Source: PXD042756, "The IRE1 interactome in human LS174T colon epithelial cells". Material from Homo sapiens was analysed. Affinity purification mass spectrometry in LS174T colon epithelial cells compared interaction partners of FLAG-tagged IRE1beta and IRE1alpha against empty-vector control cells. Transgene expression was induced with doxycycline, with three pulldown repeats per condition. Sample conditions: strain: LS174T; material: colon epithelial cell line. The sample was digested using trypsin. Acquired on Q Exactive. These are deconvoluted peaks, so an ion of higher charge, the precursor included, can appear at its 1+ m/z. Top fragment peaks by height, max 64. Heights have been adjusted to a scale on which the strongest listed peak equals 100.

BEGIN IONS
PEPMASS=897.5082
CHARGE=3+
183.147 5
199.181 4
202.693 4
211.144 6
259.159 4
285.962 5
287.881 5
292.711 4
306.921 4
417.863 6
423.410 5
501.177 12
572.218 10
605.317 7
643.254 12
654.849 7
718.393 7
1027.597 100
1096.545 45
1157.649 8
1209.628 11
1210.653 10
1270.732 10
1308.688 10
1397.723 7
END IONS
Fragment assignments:
- 718.393: y6
- 1027.597: y9 +PLV
- 211.144: b2 +PL
- 1096.545: b11
- 1209.628: b12 +L
- 1308.688: b13 +V
- 183.147: a2
Hits: {"PLLEGSVGVEDLVLLEPLVEESLLK": "fairly confident"}
Mods: none | Theoretical neutral mass: 2689.5041 Da | Precursor mass error: -0.5 ppm | Matched intensity: 60% | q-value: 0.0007 | Neutral mass: 2689.503 Da | Order not fixed by the main ion series: P1-L2, L3-D11, L14-E16, P17-V19, E20-K25